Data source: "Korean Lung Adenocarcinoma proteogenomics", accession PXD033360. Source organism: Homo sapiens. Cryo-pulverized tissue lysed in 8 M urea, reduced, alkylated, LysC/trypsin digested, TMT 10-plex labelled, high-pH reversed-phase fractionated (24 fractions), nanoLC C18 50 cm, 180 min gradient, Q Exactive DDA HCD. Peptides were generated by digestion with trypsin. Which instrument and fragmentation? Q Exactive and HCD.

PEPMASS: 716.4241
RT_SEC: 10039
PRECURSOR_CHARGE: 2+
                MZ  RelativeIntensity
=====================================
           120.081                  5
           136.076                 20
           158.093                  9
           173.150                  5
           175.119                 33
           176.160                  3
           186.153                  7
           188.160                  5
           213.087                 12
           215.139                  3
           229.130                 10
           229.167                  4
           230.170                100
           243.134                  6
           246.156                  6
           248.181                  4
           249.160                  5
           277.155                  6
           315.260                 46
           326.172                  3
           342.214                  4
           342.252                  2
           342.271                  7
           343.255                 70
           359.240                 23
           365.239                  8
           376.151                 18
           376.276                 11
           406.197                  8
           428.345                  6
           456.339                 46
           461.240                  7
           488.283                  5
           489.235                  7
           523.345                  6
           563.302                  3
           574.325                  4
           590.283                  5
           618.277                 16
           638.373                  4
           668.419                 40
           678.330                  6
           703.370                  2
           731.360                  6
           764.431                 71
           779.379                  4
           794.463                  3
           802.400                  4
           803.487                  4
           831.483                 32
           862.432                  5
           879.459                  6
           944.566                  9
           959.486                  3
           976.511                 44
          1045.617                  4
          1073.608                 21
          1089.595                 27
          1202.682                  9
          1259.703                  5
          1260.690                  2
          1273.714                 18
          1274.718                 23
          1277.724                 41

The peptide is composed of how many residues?
10 residues in total.

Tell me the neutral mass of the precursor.
Using (m/z − 1.00728) × 2, the mass is 1430.834 Da.

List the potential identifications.
[TMT6plex]-ILPDYLEIAR, probability 99%

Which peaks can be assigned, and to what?
230.170 (intact tag) | 764.431 (y6) | 343.255 (b1) | 456.339 (b2) | 315.260 (a1) | 976.511 (y8) | 668.419 (b4) | 175.119 (y1) | 831.483 (b5) | 1089.595 (y9) | 359.240 (y3) | 1073.608 (b7) | 136.076 (Y immonium) | 376.151 (PDY internal) | 618.277 (PDYLE internal) | 213.087 (PD internal) | 229.130 (y2-17) | 158.093 (y1-17) | 944.566 (b6) | 406.197 (YLE internal) | 489.235 (LPDY internal) | 428.345 (a2) | 277.155 (YL internal) | 246.156 (y2) | 879.459 (y7) | 731.360 (PDYLEI internal) | 243.134 (LE internal) | 249.160 (YL-28 internal) | 488.283 (y4) | 862.432 (y7-17) | 342.214 (y3-17) | 803.487 (a5) | 1045.617 (a7) | 215.139 (LE-28 internal) | 326.172 (LPD internal) | 959.486 (y8-17)

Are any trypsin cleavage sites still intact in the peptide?
None present.

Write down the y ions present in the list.
y1, y2, y3, y4, y6, y7, y8 and y9.

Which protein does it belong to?
Ubiquitin carboxyl-terminal hydrolase 5 (USP5, P45974), residues 124 to 133.